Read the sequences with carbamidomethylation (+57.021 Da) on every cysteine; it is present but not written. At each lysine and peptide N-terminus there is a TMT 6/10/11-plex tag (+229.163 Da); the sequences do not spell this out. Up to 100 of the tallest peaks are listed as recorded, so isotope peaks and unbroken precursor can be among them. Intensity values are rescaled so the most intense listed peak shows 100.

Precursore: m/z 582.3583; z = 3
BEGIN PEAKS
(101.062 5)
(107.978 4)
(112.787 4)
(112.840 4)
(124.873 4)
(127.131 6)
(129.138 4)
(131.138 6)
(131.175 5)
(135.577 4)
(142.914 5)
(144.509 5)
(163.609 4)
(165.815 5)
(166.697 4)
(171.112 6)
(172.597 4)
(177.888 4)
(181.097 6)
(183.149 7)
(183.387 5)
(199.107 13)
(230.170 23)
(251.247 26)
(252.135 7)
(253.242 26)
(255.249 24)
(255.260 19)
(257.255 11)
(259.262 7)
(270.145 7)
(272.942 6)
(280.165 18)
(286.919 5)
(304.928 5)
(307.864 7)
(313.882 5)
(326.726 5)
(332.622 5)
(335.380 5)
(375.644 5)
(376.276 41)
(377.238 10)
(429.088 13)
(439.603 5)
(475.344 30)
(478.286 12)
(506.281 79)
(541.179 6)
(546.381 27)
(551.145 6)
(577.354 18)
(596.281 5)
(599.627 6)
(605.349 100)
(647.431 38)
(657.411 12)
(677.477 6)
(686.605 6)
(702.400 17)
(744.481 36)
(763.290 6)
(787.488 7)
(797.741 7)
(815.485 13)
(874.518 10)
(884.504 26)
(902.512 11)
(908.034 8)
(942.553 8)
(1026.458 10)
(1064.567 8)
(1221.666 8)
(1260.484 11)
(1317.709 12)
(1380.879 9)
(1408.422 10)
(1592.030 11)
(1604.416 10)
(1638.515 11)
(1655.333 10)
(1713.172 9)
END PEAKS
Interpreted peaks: b3 605.349; b2 506.281; y1 376.276; y4 647.431; y5 744.481; y2 475.344; y3 546.381; b6-H2O 884.504; whole tag 230.170; a3 577.354; b4 702.400; b5 815.485; internal PT 199.107; a2 478.286; b6 902.512; a6 874.518; b1 377.238; internal PTA 270.145; internal PTA-H2O 252.135; a5 787.488; tag reporter 127.131; internal AV 171.112; internal PT-H2O 181.097; tag reporter 131.138; tag reporter 129.138
Rank 1: FEVPISVPTAVK (prob. 99%)
Mods: only the fixed ones
Matched intensity: 54%
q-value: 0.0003
Protein: Alpha glucosidase 2 (A0A3Q2D1K1)

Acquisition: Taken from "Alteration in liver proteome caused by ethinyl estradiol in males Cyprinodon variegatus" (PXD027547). Sampled organism(s): Cyprinodon variegatus. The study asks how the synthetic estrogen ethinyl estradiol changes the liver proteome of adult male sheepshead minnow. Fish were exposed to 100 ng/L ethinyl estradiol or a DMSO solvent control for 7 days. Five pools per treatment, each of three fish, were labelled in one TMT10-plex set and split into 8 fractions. Sample conditions: run type: fraction series; material: liver; sex: male; TMT mix: 5 ethinyl estradiol 100 ng/L pools and 5 solvent control (DMSO) pools; time: 7 days exposure. Proteins were subjected to digestion with trypsin. The instrument was LTQ Orbitrap Elite.